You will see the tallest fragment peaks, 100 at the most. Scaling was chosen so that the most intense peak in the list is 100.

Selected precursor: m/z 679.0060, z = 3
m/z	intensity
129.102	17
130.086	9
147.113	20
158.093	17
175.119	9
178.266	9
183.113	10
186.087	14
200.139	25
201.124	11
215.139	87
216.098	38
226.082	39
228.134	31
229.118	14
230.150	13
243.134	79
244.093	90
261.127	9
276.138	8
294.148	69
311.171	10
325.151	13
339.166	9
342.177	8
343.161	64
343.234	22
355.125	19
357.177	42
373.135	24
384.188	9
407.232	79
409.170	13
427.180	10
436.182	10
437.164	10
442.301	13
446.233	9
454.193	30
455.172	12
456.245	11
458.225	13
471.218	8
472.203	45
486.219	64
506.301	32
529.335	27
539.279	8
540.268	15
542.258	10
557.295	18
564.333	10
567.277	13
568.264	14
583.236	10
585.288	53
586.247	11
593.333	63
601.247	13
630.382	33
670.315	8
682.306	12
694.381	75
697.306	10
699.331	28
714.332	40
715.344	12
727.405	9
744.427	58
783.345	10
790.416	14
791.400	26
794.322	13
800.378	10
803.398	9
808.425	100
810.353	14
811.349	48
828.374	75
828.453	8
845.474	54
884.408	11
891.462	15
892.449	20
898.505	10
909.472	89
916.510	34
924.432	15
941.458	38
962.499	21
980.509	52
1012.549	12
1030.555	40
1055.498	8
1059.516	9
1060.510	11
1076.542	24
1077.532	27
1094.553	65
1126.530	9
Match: IENEVENINATNTSVLM(+15.99)K
Probability correct: 99%
Could also be: none close
Mods: oxidation on M17
Chemical formula: C84H143N23O33S
Calculated monoisotopic mass: 2033.9939 Da
Matched intensity: 85%
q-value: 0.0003
Source protein: Condensin complex subunit 1 (YCS4, Q06156)
Residues: 505-522
Species: Saccharomyces cerevisiae
Order not shown by the fragments: I1-E2
What each peak is:
129.102  y1-H2O
130.086  y1-NH3
147.113  y1
158.093  int. NA-CO
186.087  int. NA
200.139  int. NI-CO
201.124  int. EV-CO
215.139  a2
216.098  int. TN
226.082  int. EN-H2O
228.134  int. NI
229.118  int. EV
230.150  y2-CH4SO
243.134  b2
244.093  int. EN
261.127  int. LM(+15.99)
276.138  y2-H2O
294.148  y2
325.151  int. NEV-H2O
339.166  b3-H2O
342.177  int. NIN
343.161  int. NEV
343.234  y3-CH4SO
355.125  int. ENE-H2O
357.177  b3
373.135  int. ENE
407.232  y3
442.301  y4-CH4SO
446.233  y8-H2O(2+)
456.245  int. VENI
458.225  a4
471.218  int. ENIN
472.203  int. ENEV
486.219  b4
506.301  y4
529.335  y5-CH4SO
557.295  a5
567.277  b5-H2O
568.264  b5-NH3
585.288  b5
593.333  y5
630.382  y6-CH4SO
694.381  y6
697.306  b6-NH3
714.332  b6
744.427  y7-CH4SO
790.416  y7-H2O
791.400  y7-NH3
800.378  a7
808.425  y7
811.349  b7-NH3
828.374  b7
845.474  y8-CH4SO
891.462  y8-H2O
892.449  y8-NH3
909.472  y8
916.510  y9-CH4SO
924.432  b8-NH3
941.458  b8
962.499  y9-H2O
980.509  y9
1030.555  y10-CH4SO
1055.498  b9
1076.542  y10-H2O
1077.532  y10-NH3
1094.553  y10
1126.530  b10

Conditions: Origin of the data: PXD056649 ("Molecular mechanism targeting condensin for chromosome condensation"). Sample source (organism): Saccharomyces cerevisiae. Recorded for this sample: material: recombinant full-length Sgo1 with condensin holo-complex; treatment: BS3 crosslinking; extract: gel band, GluC then trypsin digest. Proteolysis: trypsin. Which instrument? Orbitrap Fusion Lumos.